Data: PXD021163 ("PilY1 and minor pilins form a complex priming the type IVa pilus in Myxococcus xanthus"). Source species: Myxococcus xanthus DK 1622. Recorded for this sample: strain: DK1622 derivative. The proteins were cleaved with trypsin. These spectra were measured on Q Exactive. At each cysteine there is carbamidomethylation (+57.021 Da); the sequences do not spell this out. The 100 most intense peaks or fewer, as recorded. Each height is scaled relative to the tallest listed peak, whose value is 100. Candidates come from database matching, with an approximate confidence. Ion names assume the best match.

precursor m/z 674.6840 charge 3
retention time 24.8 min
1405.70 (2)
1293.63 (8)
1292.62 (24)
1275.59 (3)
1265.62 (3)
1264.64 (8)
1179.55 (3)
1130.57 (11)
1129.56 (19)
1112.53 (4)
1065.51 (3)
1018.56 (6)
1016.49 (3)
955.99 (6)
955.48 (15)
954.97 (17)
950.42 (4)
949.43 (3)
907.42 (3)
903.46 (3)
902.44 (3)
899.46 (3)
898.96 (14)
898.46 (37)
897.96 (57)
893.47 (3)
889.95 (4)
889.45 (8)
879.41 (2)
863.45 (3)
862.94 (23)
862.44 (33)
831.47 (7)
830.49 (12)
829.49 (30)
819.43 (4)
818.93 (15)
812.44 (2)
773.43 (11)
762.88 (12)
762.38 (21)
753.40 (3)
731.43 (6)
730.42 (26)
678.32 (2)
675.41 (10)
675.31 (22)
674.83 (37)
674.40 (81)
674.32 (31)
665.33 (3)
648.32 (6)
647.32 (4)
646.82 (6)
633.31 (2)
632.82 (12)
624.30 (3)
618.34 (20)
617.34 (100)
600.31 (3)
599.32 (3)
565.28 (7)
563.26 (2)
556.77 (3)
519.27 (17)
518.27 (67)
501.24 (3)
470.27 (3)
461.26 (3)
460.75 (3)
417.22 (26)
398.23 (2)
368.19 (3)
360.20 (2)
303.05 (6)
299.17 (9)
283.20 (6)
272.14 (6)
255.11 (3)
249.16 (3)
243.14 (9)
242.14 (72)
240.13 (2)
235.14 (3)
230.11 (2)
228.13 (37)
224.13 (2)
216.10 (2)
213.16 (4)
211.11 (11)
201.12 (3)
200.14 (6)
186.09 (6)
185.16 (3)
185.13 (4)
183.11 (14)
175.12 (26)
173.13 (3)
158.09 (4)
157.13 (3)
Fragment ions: 175.12 = y1 +R, 360.20 = y3 +AN, 417.22 = y4 +G, 518.27 = y5 +T, 617.34 = y6 +V, 730.42 = y7 +I, 762.38 = y14^2+, 818.93 = y15^2+ +I, 862.44 = y16^2+ +S, 897.96 = y17^2+ +A, 228.13 = b2 +LN, 299.17 = b3 +A, 1129.56 = b11, 565.28 = b11^2+, 1292.62 = b12 +Y, 646.82 = b12^2+, 1405.70 = b13 +I, 158.09 = y1-17, 272.14 = y2-17, 501.24 = y5-17, 599.32 = y6-18, 600.31 = y6-17, 889.45 = y17-17^2+, 211.11 = b2-17, 368.19 = b4-18, 1112.53 = b11-17, 556.77 = b11-17^2+, 1275.59 = b12-17, 200.14 = a2, 1264.64 = a12, 173.13 = internal SI-28, 183.11 = internal SI-18, 185.16 = internal IV-28, 186.09 = internal NA, 201.12 = internal SI, 213.16 = internal IV, 230.11 = internal TGA, 519.27 = y5 isotope, 618.34 = y6 isotope, 647.32 = b12^2+ isotope, 731.43 = y7 isotope, 762.88 = y14^2+ isotope, 819.43 = y15^2+ isotope, 862.94 = y16^2+ isotope, 863.45 = y16^2+ 2nd isotope, 889.95 = y17-17^2+ isotope, 898.46 = y17^2+ isotope, 898.96 = y17^2+ 2nd isotope, 899.46 = y17^2+ 3rd isotope, 1130.57 = b11 isotope, 1293.63 = b12 isotope
Possible sequences:
1. LNASISRSEGNYIVTGANR, 0.99
Modifications: none
Elemental formula: C84H140N28O30
Error: +0.6 ppm
Cleavages seen: 11 of 18
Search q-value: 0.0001